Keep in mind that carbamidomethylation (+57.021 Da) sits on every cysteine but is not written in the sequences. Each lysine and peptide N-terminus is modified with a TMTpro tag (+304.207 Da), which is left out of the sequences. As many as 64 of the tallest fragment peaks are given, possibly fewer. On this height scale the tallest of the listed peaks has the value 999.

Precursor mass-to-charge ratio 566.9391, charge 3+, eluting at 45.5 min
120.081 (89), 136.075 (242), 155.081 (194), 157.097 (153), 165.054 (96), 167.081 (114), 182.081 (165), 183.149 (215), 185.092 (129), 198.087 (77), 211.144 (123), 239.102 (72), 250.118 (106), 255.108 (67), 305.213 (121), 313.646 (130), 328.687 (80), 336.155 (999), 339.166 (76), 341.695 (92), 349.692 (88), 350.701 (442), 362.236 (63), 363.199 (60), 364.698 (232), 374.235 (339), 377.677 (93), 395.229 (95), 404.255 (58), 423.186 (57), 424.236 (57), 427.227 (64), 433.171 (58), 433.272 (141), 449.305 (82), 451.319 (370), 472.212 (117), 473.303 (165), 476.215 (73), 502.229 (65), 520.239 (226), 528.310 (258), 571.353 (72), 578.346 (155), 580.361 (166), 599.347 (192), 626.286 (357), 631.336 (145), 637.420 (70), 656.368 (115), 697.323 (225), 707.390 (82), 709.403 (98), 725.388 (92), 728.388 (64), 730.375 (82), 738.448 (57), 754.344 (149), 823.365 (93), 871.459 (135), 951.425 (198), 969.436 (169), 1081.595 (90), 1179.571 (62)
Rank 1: S[+79.9663]PGAGSQPLPSPGY (confidence 0.99)
Formula: C66[13C]7H113N16[15N]2O26P
Calculated monoisotopic mass: 1697.7987 Da
Precursor error: -1.9 ppm
Intensity explained: 56%
Backbone bonds with an ion: 10 of 13
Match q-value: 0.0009
From protein: Isoform 2 of Pleckstrin homology domain-containing family A member 4 (PLEKHA4, Q9H4M7-2)
Location: 570-583
Precursor neutral mass: 1697.795 Da
Fragment assignments: 182.081 = y1+ +Y | 239.102 = y2+ +G | 336.155 = y3+ +P | 423.186 = y4+ +S | 520.239 = y5+ +P | 730.375 = y7+ +PL | 472.212 = b1+ +S[+79.9663] | 626.286 = b3+ +PG | 697.323 = b4+ +A | 754.344 = b5+ +G | 969.436 = b7+ +SQ | 1179.571 = b9+ +PL | 502.229 = y5-H2O+ | 528.310 = b3-H3PO4+ | 599.347 = b4-H3PO4+ | 656.368 = b5-H3PO4+ | 823.365 = b6-H2O+ | 871.459 = b7-H3PO4+ | 951.425 = b7-H2O+ | 1081.595 = b9-H3PO4+ | 155.081 = int PG | 157.097 = int PS-CO | 167.081 = int PS-H2O | 183.149 = int PL-CO | 185.092 = int PS | 211.144 = int PL | 339.166 = int PSPG | 395.229 = int PLPS | 136.075 = Imm-Y | 305.213 = tag ion

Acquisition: The sample was taken from Homo sapiens. Experimental condition: run type: fraction series; extract: Fe-NTA phosphopeptide enrichment; fraction: 8. Digest: trypsin. Instrument: Orbitrap Ascend (fragmentation by HCD).